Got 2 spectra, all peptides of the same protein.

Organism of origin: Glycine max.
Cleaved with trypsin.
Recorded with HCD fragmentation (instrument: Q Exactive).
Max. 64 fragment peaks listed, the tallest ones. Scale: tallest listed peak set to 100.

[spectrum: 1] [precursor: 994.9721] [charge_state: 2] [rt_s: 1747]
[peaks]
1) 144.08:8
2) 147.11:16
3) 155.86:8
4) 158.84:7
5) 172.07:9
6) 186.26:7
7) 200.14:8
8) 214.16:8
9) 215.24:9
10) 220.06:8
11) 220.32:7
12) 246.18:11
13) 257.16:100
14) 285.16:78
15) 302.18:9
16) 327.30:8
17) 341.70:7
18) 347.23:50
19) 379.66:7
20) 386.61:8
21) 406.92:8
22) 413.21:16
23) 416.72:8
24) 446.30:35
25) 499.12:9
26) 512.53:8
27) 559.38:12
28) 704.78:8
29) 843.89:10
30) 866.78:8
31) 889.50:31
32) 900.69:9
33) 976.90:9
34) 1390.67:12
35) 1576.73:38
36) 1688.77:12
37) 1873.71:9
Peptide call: [Carbamidomethyl]-NLQGENEEEDSGAIVTVK (prob. 85%)
Fragment assignments: 257.16 [a2], 285.16 [b2], 347.23 [y3], 1576.73 [y15], 446.30 [y4], 889.50 [y9], 147.11 [y1], 413.21 [b3], 559.38 [y5], 1390.67 [y13], 246.18 [y2], 843.89 [y16-H2O^2], 172.07 [b1], 144.08 [a1]

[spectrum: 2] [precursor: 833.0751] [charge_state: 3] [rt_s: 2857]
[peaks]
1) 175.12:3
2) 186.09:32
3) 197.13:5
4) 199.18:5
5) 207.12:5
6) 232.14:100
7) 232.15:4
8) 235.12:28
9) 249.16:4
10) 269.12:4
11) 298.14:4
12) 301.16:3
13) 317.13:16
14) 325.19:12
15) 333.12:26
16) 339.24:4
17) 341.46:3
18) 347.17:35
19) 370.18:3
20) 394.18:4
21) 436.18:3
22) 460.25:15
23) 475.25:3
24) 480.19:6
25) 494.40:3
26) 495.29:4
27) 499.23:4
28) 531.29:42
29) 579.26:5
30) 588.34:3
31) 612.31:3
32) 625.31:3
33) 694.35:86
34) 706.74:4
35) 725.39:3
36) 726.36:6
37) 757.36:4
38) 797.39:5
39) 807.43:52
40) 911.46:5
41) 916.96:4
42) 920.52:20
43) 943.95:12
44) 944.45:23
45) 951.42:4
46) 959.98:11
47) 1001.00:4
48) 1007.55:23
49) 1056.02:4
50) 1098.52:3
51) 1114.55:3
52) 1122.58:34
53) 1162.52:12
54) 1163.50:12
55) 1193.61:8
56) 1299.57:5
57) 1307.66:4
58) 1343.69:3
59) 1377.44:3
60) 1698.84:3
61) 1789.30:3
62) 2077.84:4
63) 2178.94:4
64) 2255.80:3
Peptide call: NAM[Oxidation]FVPHYTLNAN[Deamidated]SIIYALN[Deamidated]GR (prob. 99%)
Fragment assignments: 232.14 [y2], 694.35 [y6], 807.43 [y7], 531.29 [y5], 347.17 [y3], 1122.58 [y10], 186.09 [b2], 235.12 [int PH], 333.12 [b3], 1007.55 [y9], 920.52 [y8], 460.25 [y4], 959.98 [y17^2], 1193.61 [y11], 726.36 [int PHYTLN], 480.19 [b4], 207.12 [int PH-CO], 579.26 [b5], 197.13 [int VP], 911.46 [y16^2], 1307.66 [y12], 394.18 [int M[Oxidation]FV], 499.23 [int PHYT], 269.12 [b3-CH4SO], 612.31 [b6-CH4SO], 175.12 [y1]

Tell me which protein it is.
Glycinin G2 (GY2, P04405).

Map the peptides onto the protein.
NLQGENEEEDSGAIVTVK (239-256), NAMFVPHYTLNANSIIYALNGR (357-378).

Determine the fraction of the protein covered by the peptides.
40 of its 485 residues (8%).